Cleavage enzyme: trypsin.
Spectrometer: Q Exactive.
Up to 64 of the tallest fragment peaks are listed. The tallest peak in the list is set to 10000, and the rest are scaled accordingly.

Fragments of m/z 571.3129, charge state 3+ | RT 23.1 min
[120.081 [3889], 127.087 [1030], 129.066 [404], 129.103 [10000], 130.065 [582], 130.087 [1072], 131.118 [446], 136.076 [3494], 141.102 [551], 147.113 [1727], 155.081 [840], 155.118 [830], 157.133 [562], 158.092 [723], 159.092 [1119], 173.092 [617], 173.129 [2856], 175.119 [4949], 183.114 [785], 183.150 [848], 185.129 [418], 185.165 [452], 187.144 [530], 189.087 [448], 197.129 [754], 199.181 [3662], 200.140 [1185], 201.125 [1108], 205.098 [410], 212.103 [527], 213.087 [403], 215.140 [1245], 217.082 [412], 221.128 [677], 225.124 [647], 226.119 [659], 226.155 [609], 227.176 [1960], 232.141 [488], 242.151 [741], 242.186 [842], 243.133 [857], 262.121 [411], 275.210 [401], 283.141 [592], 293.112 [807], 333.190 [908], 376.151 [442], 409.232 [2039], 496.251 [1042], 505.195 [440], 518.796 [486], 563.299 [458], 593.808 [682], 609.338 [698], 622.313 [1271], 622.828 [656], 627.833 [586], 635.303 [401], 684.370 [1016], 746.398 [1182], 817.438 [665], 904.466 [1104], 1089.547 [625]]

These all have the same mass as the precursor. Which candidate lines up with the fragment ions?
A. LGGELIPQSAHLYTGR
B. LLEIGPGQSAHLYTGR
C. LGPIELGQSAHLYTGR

LLEIGPGQSAHLYTGR (B). Matched b and y ion counts: 8 for A, 12 for B and 9 for C.

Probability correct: 0.99
Fragment matches:
* 136.076 = Y immonium
* 158.092 = y1-NH3
* 175.119 = y1
* 199.181 = a2
* 212.103 = int(GPG)
* 227.176 = b2
* 232.141 = y2
* 283.141 = int(PGQ)
* 333.190 = y3
* 496.251 = y4
* 593.808 = y11(2+)
* 609.338 = y5
* 622.313 = y12(2+)
* 746.398 = y6
* 817.438 = y7
* 904.466 = y8
* 1089.547 = y10